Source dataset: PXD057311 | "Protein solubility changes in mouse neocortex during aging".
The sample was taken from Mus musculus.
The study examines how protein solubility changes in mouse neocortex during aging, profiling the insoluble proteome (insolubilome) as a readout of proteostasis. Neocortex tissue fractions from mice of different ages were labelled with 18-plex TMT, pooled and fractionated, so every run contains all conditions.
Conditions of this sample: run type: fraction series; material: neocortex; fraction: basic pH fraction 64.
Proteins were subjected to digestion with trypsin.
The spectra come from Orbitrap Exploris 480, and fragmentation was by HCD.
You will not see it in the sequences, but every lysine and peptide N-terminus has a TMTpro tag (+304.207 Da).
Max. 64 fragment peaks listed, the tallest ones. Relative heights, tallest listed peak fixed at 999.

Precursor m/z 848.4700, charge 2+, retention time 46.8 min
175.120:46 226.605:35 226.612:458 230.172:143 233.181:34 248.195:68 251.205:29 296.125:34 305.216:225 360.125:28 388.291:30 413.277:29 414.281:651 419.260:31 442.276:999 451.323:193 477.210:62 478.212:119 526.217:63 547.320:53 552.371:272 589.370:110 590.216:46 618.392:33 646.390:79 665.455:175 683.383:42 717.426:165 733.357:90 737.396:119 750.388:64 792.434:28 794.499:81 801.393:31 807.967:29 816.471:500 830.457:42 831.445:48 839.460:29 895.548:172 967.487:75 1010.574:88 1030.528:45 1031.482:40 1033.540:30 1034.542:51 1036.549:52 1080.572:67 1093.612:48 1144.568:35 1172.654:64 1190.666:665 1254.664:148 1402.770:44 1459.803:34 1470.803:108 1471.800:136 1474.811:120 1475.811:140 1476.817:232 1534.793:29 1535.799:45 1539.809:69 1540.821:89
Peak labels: [(451.323, "y1 +K"), (552.371, "y2 +T"), (665.455, "y3 +I"), (794.499, "y4 +E"), (895.548, "y5 +T"), (1010.574, "y6 +D"), (1254.664, "y8 +PM(+15.99)"), (442.276, "b1 +H"), (801.393, "b4 +PM(+15.99)D"), (1031.482, "b6 +TE"), (1144.568, "b7 +I"), (1093.612, "y7-CH4SO"), (1190.666, "y8-CH4SO"), (737.396, "b4-CH4SO"), (967.487, "b6-CH4SO"), (1080.572, "b7-CH4SO"), (414.281, "a1"), (816.471, "parent-CH4SO²⁺"), (839.460, "parent-H2O²⁺"), (360.125, "PM(+15.99)D internal"), (590.216, "PM(+15.99)DTE internal"), (305.216, "intact tag")]
Best candidate: HPM(+15.99)DTEITK (0.99)
Chemical formula: C61[13C]14H124N14[15N]4O23S
Calculated mass: 1694.9159 Da
Precursor mass error: +5.7 ppm
Matched intensity: 59%
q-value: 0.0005
Protein: AP-2 complex subunit alpha-2 (Ap2a2, P17427)
Location: 858-866
Organism: Mus musculus